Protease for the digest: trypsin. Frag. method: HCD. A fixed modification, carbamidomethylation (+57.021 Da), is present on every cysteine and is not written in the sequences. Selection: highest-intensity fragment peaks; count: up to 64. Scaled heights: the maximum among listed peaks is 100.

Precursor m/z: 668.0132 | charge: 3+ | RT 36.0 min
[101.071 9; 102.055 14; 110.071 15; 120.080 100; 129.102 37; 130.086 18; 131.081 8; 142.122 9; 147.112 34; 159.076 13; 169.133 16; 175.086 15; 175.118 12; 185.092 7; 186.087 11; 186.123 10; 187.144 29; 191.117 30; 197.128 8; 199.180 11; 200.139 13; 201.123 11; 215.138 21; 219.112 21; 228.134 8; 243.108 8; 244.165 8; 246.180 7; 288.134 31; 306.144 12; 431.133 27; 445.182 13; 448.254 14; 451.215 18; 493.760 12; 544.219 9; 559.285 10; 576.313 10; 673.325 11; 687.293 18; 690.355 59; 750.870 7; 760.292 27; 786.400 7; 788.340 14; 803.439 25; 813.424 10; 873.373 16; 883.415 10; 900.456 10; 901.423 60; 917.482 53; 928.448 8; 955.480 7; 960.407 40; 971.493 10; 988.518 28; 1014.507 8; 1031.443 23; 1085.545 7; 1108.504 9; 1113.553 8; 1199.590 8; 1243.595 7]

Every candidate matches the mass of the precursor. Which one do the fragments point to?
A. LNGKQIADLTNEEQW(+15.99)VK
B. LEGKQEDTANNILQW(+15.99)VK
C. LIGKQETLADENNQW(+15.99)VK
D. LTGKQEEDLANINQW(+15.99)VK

D - LTGKQEEDLANINQW(+15.99)VK. b and y ions matched to peaks: 6 for A, 7 for B, 6 for C and 15 for D.

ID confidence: 90%
Fragment annotation: 147.112 [y1]; 246.180 [y2]; 448.254 [y3]; 576.313 [y4]; 690.355 [y5]; 803.439 [y6]; 917.482 [y7]; 988.518 [y8]; 215.138 [b2]; 786.400 [b7]; 901.423 [b8]; 451.215 [b8 2+]; 1014.507 [b9]; 1085.545 [b10]; 1199.590 [b11]; 129.102 [y1-H2O]; 130.086 [y1-NH3]; 559.285 [y4-NH3]; 673.325 [y5-NH3]; 900.456 [y7-NH3]; 971.493 [y8-NH3]; 197.128 [b2-H2O]; 883.415 [b8-H2O]; 187.144 [a2]; 244.165 [a3]; 131.081 [int. TG-CO]; 159.076 [int. TG]; 186.087 [int. AN]; 186.123 [int. GK]; 200.139 [int. NI-CO]; 228.134 [int. NI]; 243.108 [int. NQ]; 445.182 [int. NQW(+15.99)]; 101.071 [imm. Q]; 102.055 [imm. E]